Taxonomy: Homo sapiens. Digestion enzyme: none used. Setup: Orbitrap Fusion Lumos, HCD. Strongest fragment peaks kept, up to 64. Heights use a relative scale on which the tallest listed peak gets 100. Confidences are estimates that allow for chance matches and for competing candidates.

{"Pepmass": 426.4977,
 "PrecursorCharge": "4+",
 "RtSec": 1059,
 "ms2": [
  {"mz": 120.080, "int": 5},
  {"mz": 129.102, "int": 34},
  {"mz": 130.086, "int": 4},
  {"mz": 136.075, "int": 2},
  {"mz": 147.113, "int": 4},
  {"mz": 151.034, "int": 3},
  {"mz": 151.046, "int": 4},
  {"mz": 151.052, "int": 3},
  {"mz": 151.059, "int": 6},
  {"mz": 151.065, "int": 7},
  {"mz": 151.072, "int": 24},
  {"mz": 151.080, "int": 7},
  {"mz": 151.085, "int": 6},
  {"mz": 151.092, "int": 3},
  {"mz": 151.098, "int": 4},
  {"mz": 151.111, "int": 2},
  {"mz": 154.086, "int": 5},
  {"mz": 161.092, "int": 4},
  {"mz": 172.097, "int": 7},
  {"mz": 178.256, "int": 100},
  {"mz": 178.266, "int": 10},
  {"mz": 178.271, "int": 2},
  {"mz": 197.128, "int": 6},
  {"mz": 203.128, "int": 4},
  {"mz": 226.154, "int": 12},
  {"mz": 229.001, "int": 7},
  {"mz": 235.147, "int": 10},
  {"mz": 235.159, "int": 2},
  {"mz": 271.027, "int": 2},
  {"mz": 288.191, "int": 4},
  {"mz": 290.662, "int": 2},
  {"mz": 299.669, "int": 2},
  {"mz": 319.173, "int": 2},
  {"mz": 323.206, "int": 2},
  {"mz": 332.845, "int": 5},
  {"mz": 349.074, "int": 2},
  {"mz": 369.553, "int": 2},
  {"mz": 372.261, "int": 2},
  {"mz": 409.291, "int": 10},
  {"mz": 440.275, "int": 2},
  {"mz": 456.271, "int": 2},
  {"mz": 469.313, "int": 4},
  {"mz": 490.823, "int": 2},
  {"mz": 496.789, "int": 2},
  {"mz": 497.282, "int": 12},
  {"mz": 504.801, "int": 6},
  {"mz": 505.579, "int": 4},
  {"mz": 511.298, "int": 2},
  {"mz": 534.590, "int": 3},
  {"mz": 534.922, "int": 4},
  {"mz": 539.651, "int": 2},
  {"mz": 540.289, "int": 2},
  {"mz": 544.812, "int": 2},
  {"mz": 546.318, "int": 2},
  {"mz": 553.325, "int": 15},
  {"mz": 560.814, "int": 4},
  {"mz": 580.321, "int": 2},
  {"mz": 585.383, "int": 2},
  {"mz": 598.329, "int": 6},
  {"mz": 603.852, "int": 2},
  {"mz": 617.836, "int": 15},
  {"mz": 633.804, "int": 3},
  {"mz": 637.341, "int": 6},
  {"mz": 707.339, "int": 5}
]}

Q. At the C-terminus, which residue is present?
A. K (lysine).

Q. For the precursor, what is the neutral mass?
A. Neutral mass: 1701.962 Da; formula: (m/z − 1.00728) × 4.

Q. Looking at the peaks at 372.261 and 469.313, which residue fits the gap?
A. Subtraction gives 97.052, which matches the residue mass of proline (P) (97.053).

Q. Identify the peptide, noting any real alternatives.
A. SGRPVTPPRTANPPKK - very high, 99%

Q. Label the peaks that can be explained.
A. 147.113 (y1) | 372.261 (y3) | 469.313 (y4) | 235.159 (y4^2) | 456.271 (y8^2) | 504.801 (y9^2) | 553.325 (y10^2) | 603.852 (y11^2) | 151.085 (b3^2) | 497.282 (b5) | 598.329 (b6) | 299.669 (b6^2) | 560.814 (b11^2) | 617.836 (b12^2) | 129.102 (y1-H2O) | 130.086 (y1-NH3) | 544.812 (y10-NH3^2) | 580.321 (b6-H2O) | 290.662 (b6-H2O^2) | 323.206 (int PPK) | 540.289 (int PRTAN) | 637.341 (int PPRTAN)

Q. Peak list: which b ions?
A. b3, b5, b6, b11 and b12.